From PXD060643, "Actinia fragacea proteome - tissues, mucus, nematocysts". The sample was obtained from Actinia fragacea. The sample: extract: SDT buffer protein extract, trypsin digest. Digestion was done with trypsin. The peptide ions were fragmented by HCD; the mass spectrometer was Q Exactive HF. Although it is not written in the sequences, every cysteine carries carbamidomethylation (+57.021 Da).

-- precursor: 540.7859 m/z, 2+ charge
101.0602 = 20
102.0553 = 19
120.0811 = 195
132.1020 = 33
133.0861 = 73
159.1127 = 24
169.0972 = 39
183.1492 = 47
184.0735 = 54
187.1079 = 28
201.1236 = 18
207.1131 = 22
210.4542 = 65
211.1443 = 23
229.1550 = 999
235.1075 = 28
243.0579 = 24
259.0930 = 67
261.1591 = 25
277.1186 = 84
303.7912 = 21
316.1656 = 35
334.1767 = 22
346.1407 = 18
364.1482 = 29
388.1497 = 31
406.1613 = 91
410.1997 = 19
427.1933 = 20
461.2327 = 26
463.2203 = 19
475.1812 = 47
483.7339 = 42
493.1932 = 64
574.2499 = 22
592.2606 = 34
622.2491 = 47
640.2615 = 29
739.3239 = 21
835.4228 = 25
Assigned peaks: Imm-E 102.06 | Imm-F 120.08 | y1 132.10 | a2 159.11 | b2-H2O 169.10 | b2 187.11 | internal-SF-CO 207.11 | y2-H2O 211.14 | y2 229.16 | internal-SF 235.11 | internal-EE 259.09 | internal-FL 261.16 | internal-FE 277.12 | b3-H2O 316.17 | b3 334.18 | internal-SFE-H2O 346.14 | internal-SFE 364.15 | internal-FEE-H2O 388.15 | internal-FEE 406.16 | b4 463.22 | internal-SFEE 493.19 | b5-H2O 574.25 | b5 592.26 | b6 739.32
Ranked matches:
- VSFEEFLPI: 99%
PTMs: none; Chemical formula: C53H77N9O15; Theoretical neutral mass: 1079.5539 Da; Error: +3.1 ppm; Matched intensity: 77%; Cleavages seen: 7 of 8; Source protein: Myosin-2 essential light chain-like (LOC116297489, A0A6P8I212); Location: 60-68; Observed mass: 1079.557 Da